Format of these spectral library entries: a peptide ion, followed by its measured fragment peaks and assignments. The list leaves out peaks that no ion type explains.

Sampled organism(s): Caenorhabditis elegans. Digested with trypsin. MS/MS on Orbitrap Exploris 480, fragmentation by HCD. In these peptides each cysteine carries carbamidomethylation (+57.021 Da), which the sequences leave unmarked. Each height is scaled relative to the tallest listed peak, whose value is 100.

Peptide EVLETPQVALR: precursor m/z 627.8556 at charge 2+
175.118 18 y1+
201.122 57 a2+
211.107 13 b2-H2O+
215.138 10 internal-LE-CO
229.116 42 b2+
243.132 22 internal-LE
288.200 5 y2+
324.191 12 b3-H2O+
342.209 29 y6++
359.240 12 y3+
392.736 10 y7++
453.231 5 b4-H2O+
458.306 7 y4+
471.246 6 b4+
554.277 8 b5-H2O+
683.416 100 y6+
784.462 58 y7+
913.503 54 y8+
1026.581 52 y9+
Certainty: firm, 99%